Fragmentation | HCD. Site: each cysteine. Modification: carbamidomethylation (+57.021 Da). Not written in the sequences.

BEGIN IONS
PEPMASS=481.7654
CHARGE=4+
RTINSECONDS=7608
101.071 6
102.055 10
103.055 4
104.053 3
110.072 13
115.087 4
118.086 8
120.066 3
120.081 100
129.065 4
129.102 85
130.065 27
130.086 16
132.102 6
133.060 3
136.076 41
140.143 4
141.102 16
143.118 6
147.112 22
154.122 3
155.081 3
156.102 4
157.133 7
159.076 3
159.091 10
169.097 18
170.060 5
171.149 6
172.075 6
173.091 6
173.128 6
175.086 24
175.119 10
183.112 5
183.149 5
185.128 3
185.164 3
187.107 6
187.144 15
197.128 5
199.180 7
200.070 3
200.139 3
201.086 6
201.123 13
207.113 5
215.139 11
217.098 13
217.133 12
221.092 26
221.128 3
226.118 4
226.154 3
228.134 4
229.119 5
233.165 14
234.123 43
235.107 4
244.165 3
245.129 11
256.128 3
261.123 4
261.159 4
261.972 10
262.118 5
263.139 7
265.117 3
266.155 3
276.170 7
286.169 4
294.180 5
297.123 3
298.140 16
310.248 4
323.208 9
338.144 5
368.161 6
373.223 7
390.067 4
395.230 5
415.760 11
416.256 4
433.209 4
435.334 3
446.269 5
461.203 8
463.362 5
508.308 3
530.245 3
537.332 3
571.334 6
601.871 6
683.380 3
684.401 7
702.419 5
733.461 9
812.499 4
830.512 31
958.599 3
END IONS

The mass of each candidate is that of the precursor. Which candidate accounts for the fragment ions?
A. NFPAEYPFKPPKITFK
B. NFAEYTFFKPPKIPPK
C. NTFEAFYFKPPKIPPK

Choice A (NFPAEYPFKPPKITFK).

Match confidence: 99%
Matched peaks: 102.055 imm. E | 120.081 imm. F | 129.102 y1-H2O | 130.086 y1-NH3 | 136.076 imm. Y | 147.112 y1 | 234.123 a2 | 262.118 b2 | 276.170 y2-H2O | 294.180 y2 | 298.140 int PAE | 323.208 int KPP | 373.223 int PFK | 395.230 y3 | 415.760 y7++ | 461.203 int PAEY | 508.308 y4 | 601.871 y10++ | 733.461 y6 | 812.499 y7-H2O | 830.512 y7 | 958.599 y8